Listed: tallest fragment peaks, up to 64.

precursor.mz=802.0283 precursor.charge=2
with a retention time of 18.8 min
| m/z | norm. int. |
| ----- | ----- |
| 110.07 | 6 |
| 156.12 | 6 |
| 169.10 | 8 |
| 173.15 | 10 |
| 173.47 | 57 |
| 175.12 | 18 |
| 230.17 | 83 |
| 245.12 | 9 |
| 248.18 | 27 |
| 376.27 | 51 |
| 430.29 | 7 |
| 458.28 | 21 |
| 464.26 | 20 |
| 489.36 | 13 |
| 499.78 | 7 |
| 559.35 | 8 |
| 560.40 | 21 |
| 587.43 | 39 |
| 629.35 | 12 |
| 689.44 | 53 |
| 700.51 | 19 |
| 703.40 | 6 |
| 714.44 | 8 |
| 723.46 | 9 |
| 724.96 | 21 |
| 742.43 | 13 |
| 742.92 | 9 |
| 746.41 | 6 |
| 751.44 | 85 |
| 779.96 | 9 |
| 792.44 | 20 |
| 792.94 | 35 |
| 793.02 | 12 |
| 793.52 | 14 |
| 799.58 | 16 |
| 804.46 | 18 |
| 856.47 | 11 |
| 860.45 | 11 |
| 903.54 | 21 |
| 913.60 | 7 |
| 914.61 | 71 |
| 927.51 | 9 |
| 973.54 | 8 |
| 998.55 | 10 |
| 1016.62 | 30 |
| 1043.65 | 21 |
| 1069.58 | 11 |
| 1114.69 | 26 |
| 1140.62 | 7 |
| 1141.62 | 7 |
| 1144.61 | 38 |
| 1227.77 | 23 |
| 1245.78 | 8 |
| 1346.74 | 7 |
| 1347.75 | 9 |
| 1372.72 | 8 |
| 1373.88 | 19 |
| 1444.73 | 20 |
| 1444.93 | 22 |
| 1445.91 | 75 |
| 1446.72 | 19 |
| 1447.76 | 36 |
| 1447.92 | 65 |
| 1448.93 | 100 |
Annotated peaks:
y1 376.27
y2 489.36
y3 560.40
y4 689.44
y5 804.46
y6 903.54
y7 1016.62
b1 587.43
b2 700.51
b3 799.58
b4 914.61
b5 1043.65
b6 1114.69
b7 1227.77
precursor-H2O++ 793.02
tag ion 230.17
precursor-H2O++ M+1 793.52
Proposed peptides:
1. (+229.16)-K(+229.16)IVDEALK(+229.16): good, 90%
PTMs: a TMT 6/10/11-plex tag on the N-terminus, a TMT 6/10/11-plex tag on K1 and a TMT 6/10/11-plex tag on K8
Monoisotopic mass: 1602.0325 Da
Intensity explained: 36%
Cleavages seen: 7 of 7
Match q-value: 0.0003
Protein's organism: Chaetomium thermophilum
Precursor neutral mass: 1602.042 Da

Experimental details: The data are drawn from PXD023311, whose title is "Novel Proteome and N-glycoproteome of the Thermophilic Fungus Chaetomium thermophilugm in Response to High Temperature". Source species: Thermochaetoides thermophila. Sample details: strain: CGMCC 3.17990; material: mycelium; medium: CCM medium; time: 3 days growth; temperature: 30, 50 and 55 °C mixed in one TMT set; fraction: 6. Enzymatic digestion was performed using trypsin. The instrument in this experiment was Q Exactive Plus; ions were fragmented by HCD.